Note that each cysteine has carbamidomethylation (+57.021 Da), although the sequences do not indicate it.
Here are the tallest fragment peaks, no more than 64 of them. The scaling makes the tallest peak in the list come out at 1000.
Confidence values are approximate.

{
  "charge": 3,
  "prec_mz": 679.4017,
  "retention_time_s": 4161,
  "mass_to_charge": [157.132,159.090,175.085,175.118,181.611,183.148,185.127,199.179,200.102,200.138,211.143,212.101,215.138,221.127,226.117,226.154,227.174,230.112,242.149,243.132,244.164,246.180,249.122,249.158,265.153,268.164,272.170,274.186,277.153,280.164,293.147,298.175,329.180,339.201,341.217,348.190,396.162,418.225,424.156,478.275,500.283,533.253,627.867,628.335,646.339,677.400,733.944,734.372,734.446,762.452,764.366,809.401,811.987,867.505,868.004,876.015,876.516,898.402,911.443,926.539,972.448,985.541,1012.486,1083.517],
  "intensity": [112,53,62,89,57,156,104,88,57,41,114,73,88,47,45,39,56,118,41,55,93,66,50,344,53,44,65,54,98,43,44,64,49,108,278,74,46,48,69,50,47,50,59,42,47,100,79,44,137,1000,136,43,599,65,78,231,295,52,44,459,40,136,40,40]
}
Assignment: ALTQVGLVLRPFLPEQVR
How sure: very strong, 99%
Next best: -
Error: -5.4 ppm
Cleavages seen: 11 of 17
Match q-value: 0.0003
Observed mass: 2035.183 Da
Residues the ladder does not order: A1-L2, L9-R10, P11-L13, P14-Q16
Ion assignments: {"157.132": "a2", "175.118": "y1", "183.148": "int LP-28", "185.127": "b2", "211.143": "int LP", "212.101": "int TQ-18", "215.138": "int LT", "230.112": "int TQ", "268.164": "b3-18", "274.186": "y2", "329.180": "int TQV", "627.867": "y10^2", "628.335": "y5", "677.400": "y11^2", "733.944": "y12^2", "734.446": "y12^2 M+1", "762.452": "y13^2", "811.987": "y14^2", "867.505": "y15-17^2", "868.004": "y15-17^2 M+1", "876.015": "y15^2", "876.516": "y15^2 M+1", "926.539": "y16^2", "985.541": "y8"}

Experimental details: The digestion used trypsin. Fragmentation by HCD; spectra measured on Orbitrap Fusion Lumos.